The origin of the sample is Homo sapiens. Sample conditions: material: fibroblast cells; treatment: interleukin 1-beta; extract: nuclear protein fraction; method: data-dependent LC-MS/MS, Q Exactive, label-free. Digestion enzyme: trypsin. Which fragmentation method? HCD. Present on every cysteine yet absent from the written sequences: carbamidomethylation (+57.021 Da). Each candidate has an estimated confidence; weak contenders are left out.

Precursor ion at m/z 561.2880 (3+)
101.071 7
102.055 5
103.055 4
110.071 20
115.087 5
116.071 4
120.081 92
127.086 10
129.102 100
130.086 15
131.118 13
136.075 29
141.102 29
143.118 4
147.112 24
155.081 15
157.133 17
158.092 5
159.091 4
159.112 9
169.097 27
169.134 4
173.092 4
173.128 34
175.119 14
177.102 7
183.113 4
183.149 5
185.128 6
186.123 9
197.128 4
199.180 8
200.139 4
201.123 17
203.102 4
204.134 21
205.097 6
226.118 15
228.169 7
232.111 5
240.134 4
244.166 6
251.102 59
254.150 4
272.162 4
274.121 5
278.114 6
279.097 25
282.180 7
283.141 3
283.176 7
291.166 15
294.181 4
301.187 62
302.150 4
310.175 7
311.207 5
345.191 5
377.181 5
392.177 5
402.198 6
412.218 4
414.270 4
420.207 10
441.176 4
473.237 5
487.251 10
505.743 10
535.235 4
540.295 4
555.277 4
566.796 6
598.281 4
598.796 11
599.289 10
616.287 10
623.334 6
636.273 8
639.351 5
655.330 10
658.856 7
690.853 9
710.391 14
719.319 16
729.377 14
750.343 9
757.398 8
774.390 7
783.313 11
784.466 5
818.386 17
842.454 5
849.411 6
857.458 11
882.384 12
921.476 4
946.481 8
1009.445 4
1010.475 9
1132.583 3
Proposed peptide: FGPALSVKVM(+15.99)TDESGK
Certainty: 0.99
Elemental formula: C73H120N18O25S
Theoretical neutral mass: 1680.8393 Da
Mass error: +1.7 ppm
Matched intensity: 43%
Cleavages seen: 14 of 15
Residues the ladder does not order: F1-G2
Explained peaks: 147.11 = y1, 204.13 = y2, 291.17 = y3, 420.21 = y4, 535.24 = y5, 636.27 = y6, 783.31 = y7, 882.38 = y8, 1010.48 = y9, 505.74 = y9++, 555.28 = y10++, 598.80 = y11++, 655.33 = y12++, 690.85 = y13++, 205.10 = b2, 302.15 = b3, 129.10 = y1-H2O, 130.09 = y1-NH3, 186.12 = y2-H2O, 402.20 = y4-H2O, 719.32 = y7-CH4SO, 818.39 = y8-CH4SO, 946.48 = y9-CH4SO, 1132.58 = y11-CH4SO, 566.80 = y11-CH4SO++, 623.33 = y12-CH4SO++, 658.86 = y13-CH4SO++, 177.10 = a2, 226.12 = int. GPA, 254.15 = int. ALS-H2O, 272.16 = int. ALS, 282.18 = int. PAL, 414.27 = int. SVKV, 102.06 = immonium E, 120.08 = immonium F
Further peaks fit a co-eluting peptide: DYILEGEPGK/2 at m/z 560.78, with 279.10 = b2, 301.19 = y3, 392.18 = b3, 487.25 = y5, 729.38 = y7, 842.45 = y8